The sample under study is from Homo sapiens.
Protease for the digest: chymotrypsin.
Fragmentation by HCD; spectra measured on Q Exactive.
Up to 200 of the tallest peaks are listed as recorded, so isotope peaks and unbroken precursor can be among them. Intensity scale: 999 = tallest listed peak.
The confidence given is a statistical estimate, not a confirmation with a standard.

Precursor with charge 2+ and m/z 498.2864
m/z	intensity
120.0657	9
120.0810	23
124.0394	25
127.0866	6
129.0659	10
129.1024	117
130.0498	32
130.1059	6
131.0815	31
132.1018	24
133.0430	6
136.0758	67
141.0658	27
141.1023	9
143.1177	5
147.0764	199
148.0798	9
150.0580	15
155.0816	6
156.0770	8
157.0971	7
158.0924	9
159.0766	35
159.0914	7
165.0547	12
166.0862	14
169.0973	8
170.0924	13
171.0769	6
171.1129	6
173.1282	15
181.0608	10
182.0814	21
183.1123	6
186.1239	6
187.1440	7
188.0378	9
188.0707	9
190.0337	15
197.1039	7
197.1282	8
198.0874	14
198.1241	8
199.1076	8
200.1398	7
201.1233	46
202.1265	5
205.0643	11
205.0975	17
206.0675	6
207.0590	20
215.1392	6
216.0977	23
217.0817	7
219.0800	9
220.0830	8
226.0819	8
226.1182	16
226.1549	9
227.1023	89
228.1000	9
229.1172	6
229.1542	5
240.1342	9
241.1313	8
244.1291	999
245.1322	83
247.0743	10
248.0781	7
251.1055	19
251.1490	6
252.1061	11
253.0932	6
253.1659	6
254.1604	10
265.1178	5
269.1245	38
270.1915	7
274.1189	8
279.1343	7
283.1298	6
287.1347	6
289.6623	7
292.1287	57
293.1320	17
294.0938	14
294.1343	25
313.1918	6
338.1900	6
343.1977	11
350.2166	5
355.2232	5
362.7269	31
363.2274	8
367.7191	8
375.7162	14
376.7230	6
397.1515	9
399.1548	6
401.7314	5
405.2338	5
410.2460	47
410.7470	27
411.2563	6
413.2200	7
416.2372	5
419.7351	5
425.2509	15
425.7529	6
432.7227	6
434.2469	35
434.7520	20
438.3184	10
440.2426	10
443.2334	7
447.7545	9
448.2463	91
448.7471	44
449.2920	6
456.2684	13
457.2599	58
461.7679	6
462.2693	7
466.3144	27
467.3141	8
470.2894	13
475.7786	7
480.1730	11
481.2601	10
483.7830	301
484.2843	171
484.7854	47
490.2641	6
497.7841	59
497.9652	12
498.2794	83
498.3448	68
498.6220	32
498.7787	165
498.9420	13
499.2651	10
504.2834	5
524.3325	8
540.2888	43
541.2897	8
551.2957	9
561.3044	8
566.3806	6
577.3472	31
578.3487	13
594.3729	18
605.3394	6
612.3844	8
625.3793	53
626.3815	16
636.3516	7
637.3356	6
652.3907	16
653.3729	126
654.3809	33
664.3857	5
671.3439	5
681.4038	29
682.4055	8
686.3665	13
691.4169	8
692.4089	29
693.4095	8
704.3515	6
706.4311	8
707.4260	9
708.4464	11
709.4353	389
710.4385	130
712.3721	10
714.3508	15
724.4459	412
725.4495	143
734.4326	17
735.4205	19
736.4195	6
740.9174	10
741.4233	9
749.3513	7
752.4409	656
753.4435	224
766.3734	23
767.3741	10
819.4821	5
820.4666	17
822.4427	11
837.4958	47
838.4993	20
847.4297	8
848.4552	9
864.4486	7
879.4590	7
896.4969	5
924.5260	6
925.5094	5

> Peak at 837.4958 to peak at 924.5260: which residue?
gap=87.0302; residue=serine (S); residue mass=87.0320

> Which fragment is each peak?
147.0764  y1+
244.1291  y2+
343.1977  y3+
612.3844  y5+
709.4353  y6+
355.2232  y6++
837.4958  y7+
924.5260  y8+
159.0766  b2+
287.1347  b3+
540.2888  b5+
653.3729  b6+
752.4409  b7+
425.2509  b8++
129.0659  y1-H2O+
130.0498  y1-NH3+
226.1182  y2-H2O+
227.1023  y2-NH3+
692.4089  y6-NH3+
820.4666  y7-NH3+
141.0658  b2-H2O+
269.1245  b3-H2O+
636.3516  b6-NH3+
734.4326  b7-H2O+
735.4205  b7-NH3+
367.7191  b7-H2O++
131.0815  a2+
625.3793  a6+
724.4459  a7+
197.1282  int VP
198.0874  int SQ-H2O
216.0977  int SQ
254.1604  int PR
270.1915  int RL
466.3144  int PRLV
148.0798  y1+ isotope
245.1322  y2+ isotope
425.7529  b8++ isotope
467.3141  int PRLV isotope
541.2897  b5+ isotope
626.3815  a6+ isotope
654.3809  b6+ isotope
693.4095  y6-NH3+ isotope
710.4385  y6+ isotope
725.4495  a7+ isotope
736.4195  b7-NH3+ isotope
753.4435  b7+ isotope
838.4993  y7+ isotope

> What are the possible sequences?
ASQPRLVPQ
P(correct): 99%